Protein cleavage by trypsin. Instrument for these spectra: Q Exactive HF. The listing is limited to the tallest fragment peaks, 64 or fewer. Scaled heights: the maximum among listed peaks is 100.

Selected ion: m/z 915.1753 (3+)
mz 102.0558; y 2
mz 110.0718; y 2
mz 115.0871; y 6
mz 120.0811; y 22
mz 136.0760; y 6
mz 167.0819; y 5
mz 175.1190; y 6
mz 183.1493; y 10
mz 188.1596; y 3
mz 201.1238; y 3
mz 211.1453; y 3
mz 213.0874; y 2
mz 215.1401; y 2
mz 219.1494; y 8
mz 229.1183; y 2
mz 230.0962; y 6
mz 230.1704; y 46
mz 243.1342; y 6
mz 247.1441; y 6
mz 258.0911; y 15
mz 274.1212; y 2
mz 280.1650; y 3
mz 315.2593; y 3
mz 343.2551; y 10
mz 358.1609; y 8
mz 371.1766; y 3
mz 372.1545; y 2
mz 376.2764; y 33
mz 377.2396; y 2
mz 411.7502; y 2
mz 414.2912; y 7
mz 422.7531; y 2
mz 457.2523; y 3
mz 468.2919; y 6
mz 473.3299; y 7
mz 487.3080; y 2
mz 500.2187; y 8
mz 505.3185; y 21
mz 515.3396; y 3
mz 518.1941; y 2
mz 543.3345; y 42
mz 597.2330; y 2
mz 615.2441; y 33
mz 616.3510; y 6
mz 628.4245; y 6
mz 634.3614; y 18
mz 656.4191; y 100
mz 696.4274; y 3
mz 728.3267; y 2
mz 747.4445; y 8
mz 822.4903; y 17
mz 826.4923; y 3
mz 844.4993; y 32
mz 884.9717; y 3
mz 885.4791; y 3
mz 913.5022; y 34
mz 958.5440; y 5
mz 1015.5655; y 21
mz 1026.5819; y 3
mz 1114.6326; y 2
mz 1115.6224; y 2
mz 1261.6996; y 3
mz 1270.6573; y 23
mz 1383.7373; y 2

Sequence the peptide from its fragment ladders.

Precursor m/z 915.1753 at 3+ works out to 2742.504 Da neutral mass.

y fragments, read from the C-terminus, starting with one water and one proton (19.018):
y1 376.2764: +357.2586 = K(+229.16)
y2 505.3185: +129.0421 = E
y3 634.3614: +129.0429 = E
y4 747.4445: +113.0831 = L/I
y5 844.4993: +97.0548 = P
y6 958.5440: +114.0447 = N
y7 1015.5655: +57.0215 = G
y8 1114.6326: +99.0671 = V
y9 1261.6996: +147.0670 = F
Whole peptide (MH+) minus the last y ion: 1481.81 = a stretch of undetermined residues

In the b series, reading runs from the N-terminus and begins at a proton (1.007):
b1 343.2551: +342.2478 = L/I with the terminal +229.16
b2 414.2912: +71.0361 = A
b3 543.3345: +129.0433 = E
b4 656.4191: +113.0846 = L/I
b6 913.5022: +257.0831 = a gap consistent with C(+57.02) + P, or E + Q
b7 1026.5819: +113.0797 = L/I
b9 1270.6573: +244.0754 = a gap consistent with D + E, or M(+15.99) + P
b10 1383.7373: +113.0800 = L/I

The complement of y 1261.6996 lies 99.08 from b 1383.7373: V

Together the steps give [+229.1629]-LAEL{257.0831}L{244.0754}LVFVGNPLEEK[+229.1629], with each open stretch written as its mass. Mass does not tell L from I, so L stands for either.

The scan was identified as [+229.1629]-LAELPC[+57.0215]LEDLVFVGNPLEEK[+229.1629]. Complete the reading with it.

Gap 257.0831 -> PC[+57.0215] (257.083)
Gap 244.0754 -> ED (244.070)
Total: 2742.492 Da calculated, 2742.504 Da from the precursor.

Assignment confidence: firm
Fragment annotation:
m/z 376.2764: y1
m/z 505.3185: y2
m/z 634.3614: y3
m/z 747.4445: y4
m/z 844.4993: y5
m/z 422.7531: y5^2
m/z 958.5440: y6
m/z 1015.5655: y7
m/z 1114.6326: y8
m/z 1261.6996: y9
m/z 343.2551: b1
m/z 414.2912: b2
m/z 543.3345: b3
m/z 656.4191: b4
m/z 913.5022: b6
m/z 1026.5819: b7
m/z 1270.6573: b9
m/z 1383.7373: b10
m/z 487.3080: y2-18
m/z 616.3510: y3-18
m/z 826.4923: y5-18
m/z 315.2593: a1
m/z 515.3396: a3
m/z 628.4245: a4
m/z 183.1493: int LP-28
m/z 201.1238: int DL-28
m/z 211.1453: int LP
m/z 215.1401: int EL-28
m/z 219.1494: int VF-28
m/z 229.1183: int DL
m/z 230.0962: int PC[+57.0215]-28
m/z 243.1342: int EL
m/z 247.1441: int VF
m/z 258.0911: int PC[+57.0215]
m/z 274.1212: int C[+57.0215]L
m/z 358.1609: int LED
m/z 371.1766: int LPC[+57.0215]
m/z 500.2187: int ELPC[+57.0215]
m/z 518.1941: int C[+57.0215]LED
m/z 615.2441: int PC[+57.0215]LED
m/z 728.3267: int PC[+57.0215]LEDL
m/z 102.0558: immonium E
m/z 120.0811: immonium F
m/z 230.1704: whole tag